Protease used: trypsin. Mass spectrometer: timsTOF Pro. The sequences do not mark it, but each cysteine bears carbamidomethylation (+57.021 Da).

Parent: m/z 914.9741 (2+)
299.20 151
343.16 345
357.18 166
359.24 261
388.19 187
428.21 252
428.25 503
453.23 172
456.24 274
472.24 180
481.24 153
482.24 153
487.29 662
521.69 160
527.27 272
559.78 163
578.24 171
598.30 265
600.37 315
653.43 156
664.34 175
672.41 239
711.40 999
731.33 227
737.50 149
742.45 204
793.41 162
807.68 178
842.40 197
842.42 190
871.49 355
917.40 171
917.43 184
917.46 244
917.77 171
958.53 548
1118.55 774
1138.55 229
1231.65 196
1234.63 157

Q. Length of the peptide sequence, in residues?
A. Peptide length = 18 residues.

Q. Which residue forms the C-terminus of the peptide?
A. R, arginine.

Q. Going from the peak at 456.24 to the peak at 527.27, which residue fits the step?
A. The match is alanine (A): gap 71.03, residue mass 71.04.

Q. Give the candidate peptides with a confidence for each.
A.
* VGADLAALCSEAALQAIR - 99%

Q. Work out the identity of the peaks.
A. b4 at 343.16, y3 at 359.24, b5 at 456.24, y4 at 487.29, b6 at 527.27, y10²⁺ at 559.78, b7 at 598.30, y5 at 600.37, b8 at 711.40, y7 at 742.45, y8 at 871.49, y9 at 958.53, y10 at 1118.55, y11 at 1231.65

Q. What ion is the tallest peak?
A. m/z 711.40 represents b8, namely the first 8 residues (VGADLAAL), charge 1+.

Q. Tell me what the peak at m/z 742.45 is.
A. m/z 742.45 is y7: the last 7 residues (AALQAIR), charge 1+.